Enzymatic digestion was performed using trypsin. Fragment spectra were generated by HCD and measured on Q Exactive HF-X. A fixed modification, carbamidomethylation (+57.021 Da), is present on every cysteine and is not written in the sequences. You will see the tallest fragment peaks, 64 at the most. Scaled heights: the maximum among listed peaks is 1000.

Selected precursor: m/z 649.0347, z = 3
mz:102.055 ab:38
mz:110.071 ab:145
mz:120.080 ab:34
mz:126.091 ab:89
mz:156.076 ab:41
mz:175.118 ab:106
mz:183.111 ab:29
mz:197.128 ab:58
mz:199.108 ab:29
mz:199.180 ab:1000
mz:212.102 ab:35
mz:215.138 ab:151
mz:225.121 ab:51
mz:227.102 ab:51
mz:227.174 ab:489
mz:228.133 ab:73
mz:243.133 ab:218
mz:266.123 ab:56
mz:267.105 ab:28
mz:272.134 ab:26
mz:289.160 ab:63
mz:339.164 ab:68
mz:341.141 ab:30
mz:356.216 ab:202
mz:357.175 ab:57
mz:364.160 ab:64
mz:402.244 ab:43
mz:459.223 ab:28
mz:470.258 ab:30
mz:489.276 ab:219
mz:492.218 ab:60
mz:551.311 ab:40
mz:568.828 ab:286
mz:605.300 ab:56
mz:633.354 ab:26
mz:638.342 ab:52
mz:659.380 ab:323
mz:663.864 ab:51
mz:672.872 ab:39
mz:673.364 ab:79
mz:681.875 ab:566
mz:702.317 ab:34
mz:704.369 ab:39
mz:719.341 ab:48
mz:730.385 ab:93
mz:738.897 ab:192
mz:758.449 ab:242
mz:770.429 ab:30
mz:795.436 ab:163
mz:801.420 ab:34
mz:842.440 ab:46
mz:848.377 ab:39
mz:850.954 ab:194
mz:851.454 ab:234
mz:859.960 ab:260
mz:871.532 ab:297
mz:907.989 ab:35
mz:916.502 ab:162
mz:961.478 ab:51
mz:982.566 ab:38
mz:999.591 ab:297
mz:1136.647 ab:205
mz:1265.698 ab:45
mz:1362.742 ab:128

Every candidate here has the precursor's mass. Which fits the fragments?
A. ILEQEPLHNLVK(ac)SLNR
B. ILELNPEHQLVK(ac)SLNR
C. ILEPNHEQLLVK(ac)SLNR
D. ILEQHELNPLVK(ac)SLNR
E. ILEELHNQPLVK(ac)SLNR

Result: B, ILELNPEHQLVK(ac)SLNR. Tally of matched b and y ions: 12 for A, 20 for B, 14 for C, 12 for D and 12 for E.

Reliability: confident, 99%
Peaks accounted for: 175.118 [y1], 289.160 [y2], 402.244 [y3], 489.276 [y4], 659.380 [y5], 758.449 [y6], 871.532 [y7], 999.591 [y8], 1136.647 [y9], 568.828 [y9++], 1265.698 [y10], 633.354 [y10++], 1362.742 [y11], 681.875 [y11++], 738.897 [y12++], 795.436 [y13++], 859.960 [y14++], 916.502 [y15++], 227.174 [b2], 356.216 [b3], 272.134 [y2-NH3], 982.566 [y8-NH3], 672.872 [y11-H2O++], 673.364 [y11-NH3++], 730.385 [y12-NH3++], 850.954 [y14-H2O++], 851.454 [y14-NH3++], 907.989 [y15-NH3++], 199.180 [a2], 199.108 [int(PE-CO)], 212.102 [int(NP)], 215.138 [int(LE-CO)], 225.121 [int(LE-H2O)], 227.102 [int(PE)], 228.133 [int(LN)], 243.133 [int(LE)], 266.123 [int(HQ)], 267.105 [int(EH)], 339.164 [int(ELN-H2O)], 341.141 [int(NPE)], 357.175 [int(ELN)], 364.160 [int(PEH)], 470.258 [int(LELN)], 492.218 [int(PEHQ)], 605.300 [int(PEHQL)], 704.369 [int(PEHQLV)], 102.055 [imm E], 110.071 [imm H], 126.091 [imm K(ac)-NH3]